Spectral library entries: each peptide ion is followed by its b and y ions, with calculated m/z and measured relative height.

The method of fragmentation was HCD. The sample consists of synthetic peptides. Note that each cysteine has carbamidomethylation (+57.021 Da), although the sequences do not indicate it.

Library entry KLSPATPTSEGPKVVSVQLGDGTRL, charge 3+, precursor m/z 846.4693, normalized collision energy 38
[446.272,1000] "y4"
[1045.564,480] "y10"
[1144.632,445] "y11"
[618.321,234] "y6"
[859.463,228] "y8"
[242.186,216] "b2"
[970.526,198] "y19²⁺"
[1243.700,179] "y12"
[329.218,179] "b3"
[731.405,178] "y7"
[1046.568,164] "b21²⁺"
[958.532,155] "y9"
[598.356,92] "b6"
[1069.552,76] "b11"
[871.476,65] "y17²⁺"
[1105.095,59] "y22²⁺"
[561.299,56] "y5"
[1468.848,56] "y14"
[1021.050,54] "y20²⁺"
[1371.795,50] "y13"
[132.102,39] "y1"
[883.488,38] "b9"
[288.203,34] "y2"
[763.438,33] "y15²⁺"
[922.000,31] "y18²⁺"
[1525.870,30] "y15"
[1012.531,27] "b10"

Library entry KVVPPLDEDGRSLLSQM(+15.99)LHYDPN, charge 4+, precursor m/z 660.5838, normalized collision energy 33
[327.239,1000] "b3"
[230.114,810] "y2"
[424.292,528] "b4"
[133.061,471] "y1"
[804.074,288] "b21³⁺"
[703.886,222] "b13²⁺"
[228.171,164] "b2"
[760.428,149] "b14²⁺"
[647.344,97] "b12²⁺"
[261.176,84] "b5²⁺"
[521.345,73] "b5"
[634.429,65] "b6"
[867.973,59] "b16²⁺"
[711.377,57] "b19³⁺"
[749.456,53] "b7"
[803.944,47] "b15²⁺"
[758.347,40] "y6"
[993.525,38] "b9"
[212.650,34] "b4²⁺"
[941.491,32] "b17²⁺"
[345.140,31] "y3"
[771.699,25] "y20³⁺"
[945.936,25] "y16²⁺"
[645.263,22] "y5"
[836.425,19] "b22³⁺"
[603.828,18] "b11²⁺"
[627.996,14] "b17³⁺"

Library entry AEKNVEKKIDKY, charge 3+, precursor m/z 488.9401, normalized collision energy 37
[182.081,1000] "y1"
[310.176,789] "y2"
[666.382,642] "y5"
[425.203,543] "y3"
[201.087,528] "b2"
[538.287,527] "y4"
[632.867,481] "y10²⁺"
[443.225,426] "b4"
[568.819,376] "y9²⁺"
[794.477,348] "y6"
[923.520,278] "y7"
[1136.631,246] "y9"
[397.742,231] "y6²⁺"
[1022.588,210] "y8"
[671.336,177] "b6"
[697.388,171] "y11²⁺"
[511.798,144] "y8²⁺"
[578.322,138] "b10²⁺"
[333.695,129] "y5²⁺"
[329.182,119] "b3"
[464.267,76] "b8²⁺"
[642.370,76] "b11²⁺"
[799.431,73] "b7"
[520.809,57] "b9²⁺"
[927.526,55] "b8"
[1155.637,54] "b10"

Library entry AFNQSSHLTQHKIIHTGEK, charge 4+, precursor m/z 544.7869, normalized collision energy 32
[653.345,1000] "y17³⁺"
[147.113,940] "y1"
[858.463,716] "y15²⁺"
[702.368,686] "y18³⁺"
[797.452,630] "y7"
[646.359,481] "y11²⁺"
[684.367,426] "y6"
[702.902,399] "y12²⁺"
[571.283,382] "y5"
[626.297,373] "b11²⁺"
[219.113,336] "b2"
[514.623,334] "y13³⁺"
[771.431,322] "y13²⁺"
[333.177,318] "y3"
[1062.605,296] "y9"
[434.225,275] "y4"

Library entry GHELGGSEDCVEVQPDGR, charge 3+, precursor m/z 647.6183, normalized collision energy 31
[444.220,1000] "y4"
[800.390,798] "y7"
[572.279,559] "y5"
[671.347,537] "y6"
[232.140,452] "y2"
[1042.389,221] "b10"
[882.359,196] "b9"
[899.458,166] "y8"
[638.289,120] "b7"
[767.332,112] "b8"
[324.130,111] "b3"
[222.614,110] "y4²⁺"
[437.214,107] "b4"
[521.698,100] "b10²⁺"
[1141.458,98] "b11"
[494.236,94] "b5"
[1270.500,91] "b12"
[175.119,89] "y1"
[551.257,84] "b6"
[347.167,81] "y3"
[441.683,79] "b9²⁺"
[195.088,59] "b2"
[635.754,39] "b12²⁺"
[400.698,34] "y7²⁺"
[336.177,26] "y6²⁺"
[286.643,25] "y5²⁺"

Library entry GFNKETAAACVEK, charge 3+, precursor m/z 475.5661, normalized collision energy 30
[677.325,1000] "b6"
[677.329,1000] "y6"
[606.292,776] "y5"
[535.254,509] "y4"
[748.362,442] "b7"
[748.366,442] "y7"
[375.224,202] "y3"
[147.113,165] "y1"
[276.155,162] "y2"
[849.413,151] "y8"
[610.801,128] "y11²⁺"
[978.456,115] "y9"
[205.097,113] "b2"
[576.278,103] "b5"
[339.166,75] "b6²⁺"
[339.168,75] "y6²⁺"
[303.649,70] "y5²⁺"
[819.400,70] "b8"
[268.131,56] "y4²⁺"
[447.235,48] "b4"
[553.779,48] "y10²⁺"
[319.140,44] "b3"
[410.203,18] "b8²⁺"
[445.722,12] "b9²⁺"

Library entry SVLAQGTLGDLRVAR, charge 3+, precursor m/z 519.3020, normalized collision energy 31
[685.399,1000] "y13²⁺"
[628.857,981] "y12²⁺"
[529.309,592] "y10²⁺"
[593.339,592] "y11²⁺"
[187.108,357] "b2"
[307.708,180] "y5²⁺"
[300.192,154] "b3"
[175.119,102] "y1"
[614.410,70] "y5"
[500.799,56] "y9²⁺"
[393.733,48] "y7²⁺"
[450.275,48] "y8²⁺"
[371.229,37] "b4"
[786.458,14] "y7"
[827.462,12] "b9"
[657.357,12] "b7"
[345.224,10] "y3"
[499.287,10] "b5"
[770.441,9] "b8"
[246.156,9] "y2"
[365.222,8] "y6²⁺"
[734.933,7] "y14²⁺"

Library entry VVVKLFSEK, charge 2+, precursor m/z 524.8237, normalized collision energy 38
[850.503,1000] "y7"
[199.144,895] "b2"
[623.340,869] "y5"
[751.435,801] "y6"
[510.256,614] "y4"
[363.187,494] "y3"
[147.113,390] "y1"
[949.572,176] "y8"
[376.221,147] "y6²⁺"
[425.755,135] "y7²⁺"
[475.289,134] "y8²⁺"
[276.155,101] "y2"
[539.392,52] "b5"
[298.213,44] "b3"
[426.307,19] "b4"
[773.492,14] "b7"